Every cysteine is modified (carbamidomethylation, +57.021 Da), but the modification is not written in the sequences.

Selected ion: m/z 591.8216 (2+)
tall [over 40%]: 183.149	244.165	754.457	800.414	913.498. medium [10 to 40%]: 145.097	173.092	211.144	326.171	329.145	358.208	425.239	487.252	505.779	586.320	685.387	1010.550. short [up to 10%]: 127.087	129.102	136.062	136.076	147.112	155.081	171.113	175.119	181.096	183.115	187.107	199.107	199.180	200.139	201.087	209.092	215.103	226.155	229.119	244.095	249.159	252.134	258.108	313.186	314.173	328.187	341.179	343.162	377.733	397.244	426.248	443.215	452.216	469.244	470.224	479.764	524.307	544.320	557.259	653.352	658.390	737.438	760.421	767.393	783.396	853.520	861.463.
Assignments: y1 +K at 147.112, y2 +P at 244.165, y3 +N at 358.208, y4 +E at 487.252, y5 +V at 586.320, y6 +V at 685.387, y7 +D at 800.414, y8 +L at 913.498, y9 +P at 1010.550, y9^2 at 505.779, b2 +AT at 173.092, y1-18 at 129.102, y2-18 at 226.155, y3-17 at 341.179, y4-18 at 469.244, y4-17 at 470.224, b2-18 at 155.081, b3-18 at 252.134, a2 at 145.097, TP-28 internal at 171.113, TP-18 internal at 181.096, PL-28 internal at 183.149, DV-28 internal at 187.107, TP internal at 199.107, PL internal at 211.144, DV internal at 215.103, LD internal at 229.119, EN internal at 244.095, DVV internal at 314.173, PLD internal at 326.171, LDV internal at 328.187, VEN internal at 343.162, PLDV internal at 425.239, DVVE internal at 443.215, PLDVV internal at 524.307, PLDVVE internal at 653.352
Candidate peptides:
1. ATPLDVVENPK | very high, 99%
Formula: C52H87N13O18
Theoretical neutral mass: 1181.6292 Da
Share of listed intensity explained: 80%
Backbone bonds with an ion: 9 of 10
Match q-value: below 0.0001
Source protein: DL-methionine transporter subunit periplasmic-binding component of ABC superfamily (metQ, Q1LQF4)
Position in protein: 160-170
Organism: Cupriavidus metallidurans
Measured neutral mass: 1181.629 Da
Residues the ladder does not order: A1-T2
Likely interfering peptide: AEQVPIAANLR [z=2] - y1 at 175.119, b2 at 201.087, b3 at 329.145, y5 at 544.320, y7 at 754.457, y8 at 853.520

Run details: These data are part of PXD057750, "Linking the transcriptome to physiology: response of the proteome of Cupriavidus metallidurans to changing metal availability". The sample derives from Cupriavidus metallidurans CH34. Conditions of this sample: medium: Tris-buffered mineral salt medium with sodium gluconate. Proteins were proteolysed with trypsin. How were the spectra acquired? On Orbitrap Exploris 480, using HCD.